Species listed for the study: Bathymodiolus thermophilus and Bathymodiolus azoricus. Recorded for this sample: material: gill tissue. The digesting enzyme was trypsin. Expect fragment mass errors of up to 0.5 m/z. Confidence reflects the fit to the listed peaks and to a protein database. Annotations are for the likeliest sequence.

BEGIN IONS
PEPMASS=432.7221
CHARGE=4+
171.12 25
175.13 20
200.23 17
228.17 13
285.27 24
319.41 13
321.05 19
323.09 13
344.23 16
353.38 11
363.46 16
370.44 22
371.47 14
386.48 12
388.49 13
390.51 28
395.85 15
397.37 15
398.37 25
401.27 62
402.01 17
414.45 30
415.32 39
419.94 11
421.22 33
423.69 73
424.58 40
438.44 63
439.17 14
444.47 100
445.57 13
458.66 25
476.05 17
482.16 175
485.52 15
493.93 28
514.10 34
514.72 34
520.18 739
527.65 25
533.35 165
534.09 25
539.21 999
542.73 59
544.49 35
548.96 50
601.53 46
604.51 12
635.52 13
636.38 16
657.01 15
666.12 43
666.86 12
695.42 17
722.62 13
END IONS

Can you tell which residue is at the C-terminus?
Arginine, symbol R.

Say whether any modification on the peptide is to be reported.
Modifications to report: none.

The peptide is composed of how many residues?
Residue count: 15.

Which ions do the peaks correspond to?
401.27 → y3 +PER
493.93 → y8++
544.49 → y9++ +T
601.53 → y10++ +N
666.12 → y11++ +E
444.47 → y11+++
482.16 → y12+++ +I
539.21 → y14+++ +GN
171.12 → b2 +LG
285.27 → b3 +N
520.18 → y13+++ or b10-H2O++
533.35 → y14-H2O+++ or y14-NH3+++

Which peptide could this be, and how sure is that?
LGNIENTADKDRPER (almost certain)

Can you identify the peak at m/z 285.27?
What appears at m/z 285.27 is b3, namely the first 3 residues (LGN), charge 1+.

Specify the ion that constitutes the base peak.
Peak m/z 539.21 -> y14+++: the last 14 residues (GNIENTADKDRPER), charge 3+.

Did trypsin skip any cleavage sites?
Yes, 1: after K10.

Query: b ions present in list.
b2 and b3.